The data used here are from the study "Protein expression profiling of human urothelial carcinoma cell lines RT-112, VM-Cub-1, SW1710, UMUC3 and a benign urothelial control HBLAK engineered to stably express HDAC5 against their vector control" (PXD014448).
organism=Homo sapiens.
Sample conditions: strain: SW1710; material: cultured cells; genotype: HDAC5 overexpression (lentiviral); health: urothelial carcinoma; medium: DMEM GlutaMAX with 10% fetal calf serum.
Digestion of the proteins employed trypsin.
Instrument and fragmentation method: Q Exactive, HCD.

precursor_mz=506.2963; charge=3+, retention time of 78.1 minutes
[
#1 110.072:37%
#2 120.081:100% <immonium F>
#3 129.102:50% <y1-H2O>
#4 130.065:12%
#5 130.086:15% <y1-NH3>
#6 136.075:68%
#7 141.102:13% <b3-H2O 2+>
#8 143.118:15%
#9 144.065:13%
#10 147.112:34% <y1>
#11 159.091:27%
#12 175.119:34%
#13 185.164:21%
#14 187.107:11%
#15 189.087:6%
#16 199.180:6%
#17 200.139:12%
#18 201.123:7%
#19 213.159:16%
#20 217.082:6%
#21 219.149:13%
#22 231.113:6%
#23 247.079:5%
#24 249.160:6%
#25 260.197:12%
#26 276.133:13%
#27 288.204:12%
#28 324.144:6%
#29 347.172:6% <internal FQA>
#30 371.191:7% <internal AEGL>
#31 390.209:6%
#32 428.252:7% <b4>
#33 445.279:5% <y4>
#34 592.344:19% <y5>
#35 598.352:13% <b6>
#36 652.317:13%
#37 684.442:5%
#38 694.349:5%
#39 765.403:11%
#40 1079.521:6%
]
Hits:
1. VKAEGLLDVFQAVK - good, 90%
Mods: none; Mass error: +0.7 ppm; Backbone bonds with an ion: 5 of 13; Order taken from the database: V1-E4, G5-L6, L7-V9, Q11-V13